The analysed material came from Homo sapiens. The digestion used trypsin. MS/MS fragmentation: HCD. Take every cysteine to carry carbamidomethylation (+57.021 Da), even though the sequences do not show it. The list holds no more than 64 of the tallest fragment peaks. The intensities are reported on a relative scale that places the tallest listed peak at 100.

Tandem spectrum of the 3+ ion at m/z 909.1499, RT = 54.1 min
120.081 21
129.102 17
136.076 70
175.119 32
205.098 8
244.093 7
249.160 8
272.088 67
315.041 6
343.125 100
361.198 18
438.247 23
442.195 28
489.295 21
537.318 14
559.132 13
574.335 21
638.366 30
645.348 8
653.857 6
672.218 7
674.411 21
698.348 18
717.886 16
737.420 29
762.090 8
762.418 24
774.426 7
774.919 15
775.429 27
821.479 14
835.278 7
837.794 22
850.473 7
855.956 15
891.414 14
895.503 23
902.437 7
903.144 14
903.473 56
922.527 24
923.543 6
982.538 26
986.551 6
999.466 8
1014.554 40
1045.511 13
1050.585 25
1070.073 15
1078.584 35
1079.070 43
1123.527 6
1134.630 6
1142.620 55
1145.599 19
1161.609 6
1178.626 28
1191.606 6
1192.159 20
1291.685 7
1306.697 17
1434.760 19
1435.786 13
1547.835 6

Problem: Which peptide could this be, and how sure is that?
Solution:
- [+42.0106]-GDGAVKQGFLYLQQQQTFGKKWR - 99%

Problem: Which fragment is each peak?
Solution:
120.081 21 imm. F
129.102 17 n/a
136.076 70 imm. Y
175.119 32 y1
205.098 8 int. GF
244.093 7 a3
249.160 8 n/a
272.088 67 b3
315.041 6 n/a
343.125 100 b4
361.198 18 y2
438.247 23 n/a
442.195 28 b5
489.295 21 y3
537.318 14 n/a
559.132 13 n/a
574.335 21 n/a
638.366 30 n/a
645.348 8 y10-NH3^2
653.857 6 y10^2
672.218 7 n/a
674.411 21 y5
698.348 18 b7
717.886 16 y11^2
737.420 29 n/a
762.090 8 n/a
762.418 24 n/a
774.426 7 y12^2
774.919 15 n/a
775.429 27 n/a
821.479 14 y6
835.278 7 n/a
837.794 22 y21^3
850.473 7 n/a
855.956 15 y13^2
891.414 14 n/a
895.503 23 n/a
902.437 7 b9
903.144 14 parent-H2O^3
903.473 56 parent-NH3^3
922.527 24 y7
923.543 6 n/a
982.538 26 n/a
986.551 6 n/a
999.466 8 n/a
1014.554 40 y16^2
1045.511 13 n/a
1050.585 25 y8
1070.073 15 y17-NH3^2
1078.584 35 y17^2
1079.070 43 n/a
1123.527 6 n/a
1134.630 6 n/a
1142.620 55 y18^2
1145.599 19 n/a
1161.609 6 y9-NH3
1178.626 28 n/a
1191.606 6 n/a
1192.159 20 y19^2
1291.685 7 b12
1306.697 17 y10
1434.760 19 y11
1435.786 13 n/a
1547.835 6 y12